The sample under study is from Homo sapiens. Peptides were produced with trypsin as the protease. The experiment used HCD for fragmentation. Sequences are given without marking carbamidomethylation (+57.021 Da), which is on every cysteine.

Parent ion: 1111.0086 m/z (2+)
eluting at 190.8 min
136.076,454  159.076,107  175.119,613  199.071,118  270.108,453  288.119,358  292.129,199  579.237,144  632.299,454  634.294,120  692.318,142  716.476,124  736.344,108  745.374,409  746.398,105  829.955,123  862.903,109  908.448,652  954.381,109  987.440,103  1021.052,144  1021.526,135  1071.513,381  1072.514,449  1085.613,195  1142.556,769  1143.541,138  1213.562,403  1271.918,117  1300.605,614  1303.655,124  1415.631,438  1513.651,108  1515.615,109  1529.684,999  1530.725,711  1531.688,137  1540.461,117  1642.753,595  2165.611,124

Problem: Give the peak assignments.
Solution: y1 +R at 175.119; y5 at 632.299; y6 +L at 745.374; y7 +Y at 908.448; y8 +Y at 1071.513; y9 +A at 1142.556; y10 +A at 1213.562; y11 +S at 1300.605; y12 +D at 1415.631; y13 +N at 1529.684; y14 +L at 1642.753; b2 +AS at 159.076; b3 +E at 288.119; b5 +YQ at 579.237; b6 +L at 692.318; b3-H2O at 270.108; internal-YQ at 292.129; imm(Y) at 136.076; y8 M+1 at 1072.514

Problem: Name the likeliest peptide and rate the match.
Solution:
1. ASEYQLNDSAAYYLNDLDR 99%

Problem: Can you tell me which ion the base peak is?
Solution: What appears at m/z 1529.684 is y13, namely the last 13 residues (NDSAAYYLNDLDR), charge 1+.

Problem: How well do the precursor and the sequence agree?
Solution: Theory gives m/z 1111.0058; the error is then +2.5 ppm.